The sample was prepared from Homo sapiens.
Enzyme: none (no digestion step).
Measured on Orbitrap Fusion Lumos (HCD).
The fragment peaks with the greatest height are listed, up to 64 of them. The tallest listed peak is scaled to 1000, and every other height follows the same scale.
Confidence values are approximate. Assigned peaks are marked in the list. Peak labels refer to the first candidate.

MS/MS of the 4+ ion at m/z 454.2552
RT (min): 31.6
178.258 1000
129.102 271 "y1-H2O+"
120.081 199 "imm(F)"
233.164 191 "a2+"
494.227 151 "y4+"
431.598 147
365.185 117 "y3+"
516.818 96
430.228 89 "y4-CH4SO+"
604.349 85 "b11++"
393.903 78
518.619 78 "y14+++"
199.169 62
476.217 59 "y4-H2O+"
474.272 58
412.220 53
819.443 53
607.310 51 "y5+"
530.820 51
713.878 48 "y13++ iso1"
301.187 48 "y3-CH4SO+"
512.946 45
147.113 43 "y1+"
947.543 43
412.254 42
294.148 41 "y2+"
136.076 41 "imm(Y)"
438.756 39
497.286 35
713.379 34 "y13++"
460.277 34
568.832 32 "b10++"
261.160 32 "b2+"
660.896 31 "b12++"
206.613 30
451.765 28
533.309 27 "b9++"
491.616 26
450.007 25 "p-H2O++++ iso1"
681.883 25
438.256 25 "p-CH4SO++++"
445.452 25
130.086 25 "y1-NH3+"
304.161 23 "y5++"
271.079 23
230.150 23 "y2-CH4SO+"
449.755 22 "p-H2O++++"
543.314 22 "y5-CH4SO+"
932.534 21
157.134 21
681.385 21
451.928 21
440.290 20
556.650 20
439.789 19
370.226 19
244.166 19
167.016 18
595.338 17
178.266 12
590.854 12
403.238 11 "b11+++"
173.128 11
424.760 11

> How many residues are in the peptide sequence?
Number of residues: 16.

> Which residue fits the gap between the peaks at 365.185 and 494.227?
Gap: 129.042 | Match: glutamate (E) | Residue mass: 129.043

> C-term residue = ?
Lysine, written K.

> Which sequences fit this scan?
FIKGYTRKAAALEAM(ox)K (prob. 0.99)

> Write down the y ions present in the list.
y1, y2, y3, y4, y5, y13 and y14.

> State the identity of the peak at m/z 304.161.
At m/z 304.161 the ion is y5++, which denotes the last 5 residues (LEAMK), charge 2+.

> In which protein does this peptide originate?
Stress-induced-phosphoprotein 1 (STIP1, P31948), residues 427 to 442.

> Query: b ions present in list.
b2, b9, b10, b11 and b12.